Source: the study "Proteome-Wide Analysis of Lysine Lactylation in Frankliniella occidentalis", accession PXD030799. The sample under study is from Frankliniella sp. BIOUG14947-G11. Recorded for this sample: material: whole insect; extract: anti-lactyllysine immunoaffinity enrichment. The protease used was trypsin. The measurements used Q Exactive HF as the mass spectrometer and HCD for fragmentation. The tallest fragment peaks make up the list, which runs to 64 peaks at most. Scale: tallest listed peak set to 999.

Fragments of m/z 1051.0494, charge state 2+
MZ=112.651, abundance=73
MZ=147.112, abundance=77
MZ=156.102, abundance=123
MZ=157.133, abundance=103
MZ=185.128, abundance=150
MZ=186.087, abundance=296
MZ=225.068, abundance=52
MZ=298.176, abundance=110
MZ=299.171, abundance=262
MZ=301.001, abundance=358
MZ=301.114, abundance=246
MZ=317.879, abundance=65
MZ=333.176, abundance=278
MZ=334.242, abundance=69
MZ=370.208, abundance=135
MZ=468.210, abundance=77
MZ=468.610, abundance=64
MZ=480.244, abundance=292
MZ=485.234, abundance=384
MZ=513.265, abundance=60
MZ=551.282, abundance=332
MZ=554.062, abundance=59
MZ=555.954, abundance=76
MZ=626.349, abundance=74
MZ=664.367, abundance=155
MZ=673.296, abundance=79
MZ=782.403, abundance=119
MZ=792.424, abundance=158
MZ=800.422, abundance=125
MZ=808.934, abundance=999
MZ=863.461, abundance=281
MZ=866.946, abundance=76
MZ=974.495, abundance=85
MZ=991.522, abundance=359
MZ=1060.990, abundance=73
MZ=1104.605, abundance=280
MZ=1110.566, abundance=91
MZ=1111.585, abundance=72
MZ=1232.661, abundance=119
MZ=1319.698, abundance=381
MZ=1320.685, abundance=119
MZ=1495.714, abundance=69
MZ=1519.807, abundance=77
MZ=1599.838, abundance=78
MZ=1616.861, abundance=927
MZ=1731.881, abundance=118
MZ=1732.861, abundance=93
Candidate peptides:
  ALNADPK(+72.02)SQIQAQIAFGEK: 90%
Calculated monoisotopic mass: 2100.0851 Da
Precursor mass error: -0.4 ppm
Matched intensity: 82%
Cleavages seen: 16 of 18
Precursor neutral mass: 2100.084 Da
Residues whose order the peaks leave open: A1-L2, G17-E18
Annotation:
m/z 147.112: y1
m/z 157.133: a2
m/z 185.128: b2
m/z 186.087: internal-NA
m/z 298.176: internal-PK(+72.02)
m/z 299.171: b3
m/z 301.114: internal-NAD
m/z 333.176: y3
m/z 370.208: b4
m/z 468.210: b5-NH3
m/z 480.244: y4
m/z 485.234: b5
m/z 513.265: internal-PK(+72.02)SQ
m/z 551.282: y5
m/z 626.349: internal-PK(+72.02)SQI
m/z 664.367: y6
m/z 782.403: b7
m/z 792.424: y7
m/z 800.422: y14-NH3^2+
m/z 808.934: y14^2+
m/z 863.461: y8
m/z 974.495: y9-NH3
m/z 991.522: y9
m/z 1104.605: y10
m/z 1232.661: y11
m/z 1319.698: y12
m/z 1519.807: y13
m/z 1599.838: y14-NH3
m/z 1616.861: y14
m/z 1731.881: y15